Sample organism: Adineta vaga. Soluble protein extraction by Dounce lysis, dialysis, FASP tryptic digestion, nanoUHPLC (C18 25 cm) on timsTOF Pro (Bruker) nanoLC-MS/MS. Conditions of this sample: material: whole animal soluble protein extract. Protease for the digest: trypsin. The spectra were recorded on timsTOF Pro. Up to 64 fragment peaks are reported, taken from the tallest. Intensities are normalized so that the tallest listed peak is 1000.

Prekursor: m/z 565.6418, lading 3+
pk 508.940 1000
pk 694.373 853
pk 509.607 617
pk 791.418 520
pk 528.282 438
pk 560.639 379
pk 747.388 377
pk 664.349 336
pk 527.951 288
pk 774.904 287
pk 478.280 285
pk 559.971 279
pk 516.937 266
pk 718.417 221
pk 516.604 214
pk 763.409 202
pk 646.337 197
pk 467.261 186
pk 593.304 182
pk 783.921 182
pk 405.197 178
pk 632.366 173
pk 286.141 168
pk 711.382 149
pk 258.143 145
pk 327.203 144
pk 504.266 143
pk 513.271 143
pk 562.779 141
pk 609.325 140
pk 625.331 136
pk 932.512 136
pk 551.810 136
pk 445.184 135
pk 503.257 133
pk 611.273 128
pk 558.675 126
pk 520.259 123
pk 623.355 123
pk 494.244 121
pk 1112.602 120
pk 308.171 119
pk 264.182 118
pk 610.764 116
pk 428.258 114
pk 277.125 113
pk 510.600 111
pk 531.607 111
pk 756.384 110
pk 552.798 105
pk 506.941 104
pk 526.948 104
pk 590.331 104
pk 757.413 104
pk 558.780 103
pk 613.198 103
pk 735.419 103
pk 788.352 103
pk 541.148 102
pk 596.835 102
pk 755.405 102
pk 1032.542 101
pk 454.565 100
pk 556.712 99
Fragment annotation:
  405.20 y3
  504.27 y4
  632.37 y5
  747.39 y6
  932.51 y7
  551.81 y9++
  609.33 y10++
  694.37 y12++
  508.94 y13+++
  791.42 y14++
  308.17 b3
  478.28 b5
  593.30 b6
  664.35 b7
  763.41 b8
  774.90 b14++
  258.14 y2-H2O
  646.34 b7-H2O
  735.42 a8
  559.97 precursor-NH3+++
  286.14 internal GID
Sequence: IGHGIDAVK(cam)DKVEEK 90%
Mods: carbamidomethylation on K9 | Precursor error: +2.2 ppm | Bond coverage: 12 of 14 | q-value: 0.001 | Residues the ladder does not order: G4-I5